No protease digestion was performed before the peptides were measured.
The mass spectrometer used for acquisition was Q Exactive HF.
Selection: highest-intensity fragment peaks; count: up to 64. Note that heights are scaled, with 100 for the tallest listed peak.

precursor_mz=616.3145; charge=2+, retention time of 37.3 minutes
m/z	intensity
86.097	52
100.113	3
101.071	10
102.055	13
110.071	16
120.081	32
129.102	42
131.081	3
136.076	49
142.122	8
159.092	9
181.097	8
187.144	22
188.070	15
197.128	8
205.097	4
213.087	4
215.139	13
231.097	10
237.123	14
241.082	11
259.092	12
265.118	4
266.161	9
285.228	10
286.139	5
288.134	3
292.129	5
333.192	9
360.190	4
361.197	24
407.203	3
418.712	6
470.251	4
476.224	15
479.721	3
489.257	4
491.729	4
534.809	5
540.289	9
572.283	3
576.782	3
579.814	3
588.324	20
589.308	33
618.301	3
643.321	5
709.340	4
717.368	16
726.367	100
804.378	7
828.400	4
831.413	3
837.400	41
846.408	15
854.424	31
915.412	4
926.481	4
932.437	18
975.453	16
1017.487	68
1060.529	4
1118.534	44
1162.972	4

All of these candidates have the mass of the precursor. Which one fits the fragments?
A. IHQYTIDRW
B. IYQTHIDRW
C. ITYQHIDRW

Answer: C (ITYQHIDRW).

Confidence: 99%
Assignments: imm. L/I = 86.097, imm. Q = 101.071, imm. H = 110.071, imm. Y = 136.076, imm. W = 159.092, a(2)+ = 187.144, b(2)-H2O+ = 197.128, y(1)+ = 205.097, b(2)+ = 215.139, internal-TY-CO = 237.123, internal-TY = 265.118, internal-YQ = 292.129, b(3)-H2O+ = 360.190, y(2)+ = 361.197, y(6)-H2O++ = 418.712, y(3)+ = 476.224, y(4)-NH3+ = 572.283, y(4)+ = 589.308, b(5)+ = 643.321, y(5)-NH3+ = 709.340, y(5)+ = 726.367, y(6)-NH3+ = 837.400, y(6)+ = 854.424, y(7)+ = 1017.487, y(8)+ = 1118.534